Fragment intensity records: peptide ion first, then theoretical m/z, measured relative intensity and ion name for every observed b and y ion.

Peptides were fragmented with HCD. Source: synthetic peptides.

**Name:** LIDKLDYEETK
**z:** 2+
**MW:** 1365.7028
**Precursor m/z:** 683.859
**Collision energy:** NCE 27
Peak m/z	I(rel)	Ion
570.775	999	y9++
1140.542	979	y9
897.420	679	y7
248.160	529	y2
784.336	490	y6
627.317	420	y10++
669.309	340	y5
227.175	310	b2
513.261	210	y8++
698.408	210	b6
1025.515	210	y8
1119.557	210	b9
342.202	200	b3
147.113	180	y1
583.381	180	b5
377.203	110	y3
470.297	110	b4
506.246	90	y4
990.514	90	b8
1220.604	80	b10
861.472	60	b7
1253.626	30	y10
610.806	20	b10++
495.761	10	b8++
560.282	10	b9++

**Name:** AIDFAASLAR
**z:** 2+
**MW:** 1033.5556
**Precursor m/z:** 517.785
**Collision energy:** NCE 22
Peak m/z	I(rel)	Ion
850.442	999	y8
517.309	549	y5
185.128	509	b2
588.346	440	y6
300.155	370	b3
735.415	270	y7
446.272	220	y4
447.224	90	b4
246.156	60	y2
425.725	60	y8++
359.240	50	y3
482.267	40	y9++
175.119	30	y1
676.330	20	b7
368.211	10	y7++

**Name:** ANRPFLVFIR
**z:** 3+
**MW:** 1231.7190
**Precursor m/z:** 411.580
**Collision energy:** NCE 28
Peak m/z	I(rel)	Ion
435.271	999	y3
534.340	659	y4
699.394	500	b6
586.310	490	b5
581.348	180	y9++
288.203	170	y2
175.119	150	y1
647.424	100	y5
342.188	80	b3
524.327	80	y8++
350.200	70	b6++
218.139	50	y3++
798.462	50	b7
267.674	40	y4++
293.658	20	b5++
399.735	20	b7++
794.492	10	y6
891.545	10	y7

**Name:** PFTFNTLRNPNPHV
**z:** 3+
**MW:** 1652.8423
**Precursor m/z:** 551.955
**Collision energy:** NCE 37
Peak m/z	I(rel)	Ion
352.198	999	y3
255.145	609	y2
245.128	480	b2
546.285	350	b9++
705.368	260	y12++
1161.612	190	y10
346.176	180	b3
778.902	170	y13++
651.833	140	b11++
563.294	130	y5
594.812	120	b10++
654.844	120	y11++
833.438	110	y7
1047.569	110	y9
489.264	90	b8++
581.310	90	y10++
946.522	90	y8
1091.563	80	b9
677.337	50	y6
1302.659	50	b11
493.245	40	b4
607.287	40	b5
977.520	40	b8
1308.681	40	y11
118.086	30	y1
466.241	30	y4
524.288	30	y9++
417.222	20	y7++
473.764	20	y8++

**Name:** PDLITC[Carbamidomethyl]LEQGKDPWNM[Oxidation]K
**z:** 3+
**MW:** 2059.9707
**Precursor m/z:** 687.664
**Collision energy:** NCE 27
Peak m/z	I(rel)	Ion
213.087	999	b2
326.171	939	b3
811.869	879	y13++
691.323	759	y5
868.411	410	y14++
982.466	370	y16++
924.953	360	y15++
685.835	260	b12++
439.255	220	b4
761.345	200	y12++
806.350	120	y6
294.148	110	y2
991.467	110	y8
408.191	100	y3
700.333	90	b6
147.113	80	y1
628.321	70	b11++
681.330	70	y11++
540.303	60	b5
560.266	60	y9++
813.417	60	b7
624.788	50	y10++
942.460	50	b8
1119.525	50	y9
1248.568	50	y10
934.445	40	y7
496.237	30	y8++
346.165	20	y5++
467.726	20	y7++
827.401	20	b14++
594.270	10	y4
1070.519	10	b9
1361.652	10	y11
1370.662	10	b12
1622.730	10	y13

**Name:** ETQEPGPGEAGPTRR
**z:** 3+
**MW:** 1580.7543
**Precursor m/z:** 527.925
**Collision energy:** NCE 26
Peak m/z	I(rel)	Ion
547.789	999	y11++
612.310	110	y12++
676.339	60	y13++
499.262	50	y10++
470.752	20	y9++
488.199	20	b4
231.098	10	b2
359.156	10	b3

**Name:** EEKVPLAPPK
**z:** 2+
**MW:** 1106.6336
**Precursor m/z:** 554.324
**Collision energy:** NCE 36
Peak m/z	I(rel)	Ion
341.218	999	y3
622.392	490	y6
244.166	320	y2
412.255	140	y4
486.256	130	b4
721.461	90	y7
147.113	50	y1
767.430	40	b7
259.092	30	b2
311.700	30	y6++
387.187	30	b3
583.309	10	b5

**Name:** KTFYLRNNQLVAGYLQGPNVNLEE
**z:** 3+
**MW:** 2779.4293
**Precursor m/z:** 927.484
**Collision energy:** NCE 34
Peak m/z	I(rel)	Ion
639.851	999	b10++
834.946	773	b14++
583.309	622	b9++
753.415	622	b13++
689.385	584	b11++
148.060	452	y1
724.904	452	b12++
891.489	434	b15++
277.103	415	y2
955.518	320	b16++
390.187	170	y3
984.029	170	b17++
1377.764	170	b11
1089.576	151	b19++
1165.611	151	b9
1278.695	151	b10
230.150	132	b2
519.280	132	b8++
871.416	132	y8
1037.553	132	b8
814.394	113	y7
1448.801	113	b12
377.218	94	b3
1196.132	94	b21++
504.230	75	y4
1139.111	75	b20++